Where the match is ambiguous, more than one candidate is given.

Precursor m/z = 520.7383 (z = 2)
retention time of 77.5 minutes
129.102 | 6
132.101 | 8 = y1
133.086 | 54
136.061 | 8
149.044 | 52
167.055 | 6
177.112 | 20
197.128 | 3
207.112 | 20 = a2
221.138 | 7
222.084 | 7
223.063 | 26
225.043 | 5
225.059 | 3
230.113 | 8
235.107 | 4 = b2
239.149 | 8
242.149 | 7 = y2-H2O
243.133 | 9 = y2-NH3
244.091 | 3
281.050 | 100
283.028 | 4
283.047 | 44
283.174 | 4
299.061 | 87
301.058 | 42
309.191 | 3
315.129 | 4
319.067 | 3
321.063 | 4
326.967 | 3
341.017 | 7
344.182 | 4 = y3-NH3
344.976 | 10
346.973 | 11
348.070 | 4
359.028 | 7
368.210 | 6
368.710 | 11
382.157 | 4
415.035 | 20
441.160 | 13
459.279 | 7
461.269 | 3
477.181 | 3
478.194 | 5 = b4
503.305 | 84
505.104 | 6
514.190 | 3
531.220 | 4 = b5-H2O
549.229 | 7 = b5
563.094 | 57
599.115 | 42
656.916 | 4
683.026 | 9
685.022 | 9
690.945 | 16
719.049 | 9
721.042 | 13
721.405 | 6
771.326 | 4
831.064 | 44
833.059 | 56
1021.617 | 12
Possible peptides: {"SFNEAMTQI": "90%"}
PTMs: none
Monoisotopic mass: 1039.4644 Da
Mass error: -2.3 ppm
Share of listed intensity explained: 6%
Backbone bonds with an ion: 4 of 8
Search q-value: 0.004
Order taken from the database: S1-F2, N3-E4, M6-Q8

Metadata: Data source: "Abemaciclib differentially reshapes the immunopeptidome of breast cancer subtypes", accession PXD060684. Species of origin: Homo sapiens. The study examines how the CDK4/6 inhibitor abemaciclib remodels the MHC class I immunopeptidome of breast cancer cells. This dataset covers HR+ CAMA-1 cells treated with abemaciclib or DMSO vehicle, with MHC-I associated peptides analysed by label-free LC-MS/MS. The sample: strain: CAMA-1; material: cell line; health: breast adenocarcinoma (HR+); treatment: vehicle (DMSO). No protease was used to prepare these peptides. Data were collected on LTQ FT.